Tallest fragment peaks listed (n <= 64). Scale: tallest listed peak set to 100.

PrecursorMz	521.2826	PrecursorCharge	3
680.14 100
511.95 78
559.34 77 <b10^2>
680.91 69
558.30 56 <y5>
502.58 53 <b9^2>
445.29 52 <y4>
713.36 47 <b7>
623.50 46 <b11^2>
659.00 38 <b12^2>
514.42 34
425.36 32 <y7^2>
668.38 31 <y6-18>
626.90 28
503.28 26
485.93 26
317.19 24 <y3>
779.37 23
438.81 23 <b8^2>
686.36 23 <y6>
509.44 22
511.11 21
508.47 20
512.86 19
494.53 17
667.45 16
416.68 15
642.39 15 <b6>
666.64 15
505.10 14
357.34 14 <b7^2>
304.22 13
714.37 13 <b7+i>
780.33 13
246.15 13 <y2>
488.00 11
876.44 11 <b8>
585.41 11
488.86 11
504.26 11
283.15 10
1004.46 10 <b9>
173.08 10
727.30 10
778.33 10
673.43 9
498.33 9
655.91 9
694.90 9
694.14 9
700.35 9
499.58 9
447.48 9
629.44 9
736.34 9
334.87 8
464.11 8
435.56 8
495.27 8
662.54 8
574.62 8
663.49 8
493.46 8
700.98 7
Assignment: KAEAELAYQLQAAR [very strong, 99%]
PTMs: none | Molecular formula: C68H112N20O22 | Calculated mass: 1560.8260 Da | Precursor error: -0.0 ppm | Backbone bonds with an ion: 7 of 13 | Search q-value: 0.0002 | Residues the ladder does not order: K1-L6, A13-R14

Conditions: Species: Magallana gigas. Sample details: material: gill mitochondria; extract: phosphoprotein-enriched mitochondrial proteins. Proteins were subjected to digestion with trypsin. Fragment m/z values are accurate only to about 0.5.